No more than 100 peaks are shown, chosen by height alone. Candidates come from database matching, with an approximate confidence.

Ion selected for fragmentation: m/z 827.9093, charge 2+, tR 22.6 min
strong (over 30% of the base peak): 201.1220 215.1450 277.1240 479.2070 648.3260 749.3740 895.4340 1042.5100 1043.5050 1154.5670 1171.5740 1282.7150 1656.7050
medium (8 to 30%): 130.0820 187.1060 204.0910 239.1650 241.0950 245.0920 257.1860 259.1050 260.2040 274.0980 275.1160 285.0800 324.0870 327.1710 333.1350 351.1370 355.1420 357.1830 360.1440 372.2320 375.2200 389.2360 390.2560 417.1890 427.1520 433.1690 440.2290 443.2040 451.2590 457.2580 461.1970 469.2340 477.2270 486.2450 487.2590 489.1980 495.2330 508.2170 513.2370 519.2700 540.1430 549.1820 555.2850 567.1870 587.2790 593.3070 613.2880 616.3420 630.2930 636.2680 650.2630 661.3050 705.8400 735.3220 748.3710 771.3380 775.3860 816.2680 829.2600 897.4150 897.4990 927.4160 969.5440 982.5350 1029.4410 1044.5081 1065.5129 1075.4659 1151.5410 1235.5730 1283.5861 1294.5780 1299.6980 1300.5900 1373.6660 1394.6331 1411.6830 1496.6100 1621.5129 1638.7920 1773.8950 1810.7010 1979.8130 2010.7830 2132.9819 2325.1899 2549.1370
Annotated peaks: 389.24 y3 +ELK, 748.37 y6 +TEE, 895.43 y7 +F, 1042.51 y8 +F, 357.18 b3 +LDQ, 613.29 b5 +QQ, 630.29 y5-NH3, 513.24 y8-NH3(2+), 201.12 a2
Plausible peptides:
* LDQQQFFTEEELK [90%]
Elemental formula: C74H111N17O26 | Mass error: +9.3 ppm | Explained intensity: 13% | Bond coverage: 5 of 12 | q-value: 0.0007 | From protein: Nucleobindin-2 (NUCB2, P80303) | Organism: Homo sapiens | Precursor neutral mass: 1653.804 Da | Order not shown by the fragments: L1-Q3, T8-E10, E11-K13

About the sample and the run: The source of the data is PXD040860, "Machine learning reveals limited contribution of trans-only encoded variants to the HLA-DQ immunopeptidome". The sample analysed here came from Homo sapiens. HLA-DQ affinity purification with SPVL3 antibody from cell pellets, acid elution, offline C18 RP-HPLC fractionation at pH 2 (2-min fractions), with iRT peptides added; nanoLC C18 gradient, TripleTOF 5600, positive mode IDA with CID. Sample conditions: run type: fraction series; strain: IHW09084; material: HLA-homozygous B lymphoblastoid cells; medium: RPMI with 15% fetal bovine serum and sodium pyruvate; extract: HLA-DQ-bound peptides (SPVL3 antibody affinity eluate); fraction: RP-HPLC fraction 21. Data were acquired on peptides that had not been treated with a protease. Instrument of acquisition: TripleTOF 5600.